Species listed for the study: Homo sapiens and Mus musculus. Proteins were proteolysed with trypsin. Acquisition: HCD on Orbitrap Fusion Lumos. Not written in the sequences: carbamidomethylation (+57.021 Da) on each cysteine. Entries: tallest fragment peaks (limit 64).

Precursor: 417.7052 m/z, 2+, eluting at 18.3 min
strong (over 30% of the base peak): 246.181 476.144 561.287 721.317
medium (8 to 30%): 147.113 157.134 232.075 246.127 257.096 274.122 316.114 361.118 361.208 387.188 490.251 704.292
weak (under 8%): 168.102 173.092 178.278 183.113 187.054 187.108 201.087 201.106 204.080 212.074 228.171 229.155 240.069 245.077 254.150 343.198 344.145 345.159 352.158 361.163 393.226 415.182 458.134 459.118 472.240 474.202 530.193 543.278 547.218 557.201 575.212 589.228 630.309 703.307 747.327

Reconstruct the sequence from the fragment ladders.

Precursor (2+) at m/z 417.7052: neutral mass 833.396 Da.

y series, C-terminal end first, starting from the mass of water plus a proton (19.018):
y1 147.113: +128.095 = K
y2 246.181: +99.068 = V
y3 361.208: +115.027 = D
y4 490.251: +129.043 = E
y5 561.287: +71.036 = A
y6 721.317: +160.030 = C(+57.02)
Delta mass, final y ion to intact peptide (MH+): 113.09 = L/I

The b ladder begins at 1.007 (a proton) and is read from the N-terminus:
b2 274.122: +273.115 = a gap that may be C(+57.02) + L/I, or S + W (this step gives no order)
b3 345.159: +71.037 = A
b4 474.202: +129.043 = E
b5 589.228: +115.026 = D
Delta mass, final b ion to full peptide (MH+ minus water): 227.16 = a gap that may be K + V (this step gives no order)

LCAEDVK matches; calculated mass 833.395 Da. Telling L from I takes more than these masses.

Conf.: 0.99
Fragment assignments:
- y1, 147.113
- internal AE-CO, 173.092
- internal AE, 201.087
- internal CA-CO, 204.080
- y2-H2O, 228.171
- y2-NH3, 229.155
- internal CA, 232.075
- internal ED, 245.077
- a2, 246.127
- y2, 246.181
- b2, 274.122
- internal AED, 316.114
- y3-H2O, 343.198
- internal EDV, 344.145
- b3, 345.159
- y6-H2O++, 352.158
- internal CAE, 361.118
- y6++, 361.163
- y3, 361.208
- internal AEDV, 415.182
- y4-H2O, 472.240
- b4, 474.202
- internal CAED, 476.144
- y4, 490.251
- y5-H2O, 543.278
- y5, 561.287
- b5, 589.228
- y6-H2O, 703.307
- y6-NH3, 704.292
- y6, 721.317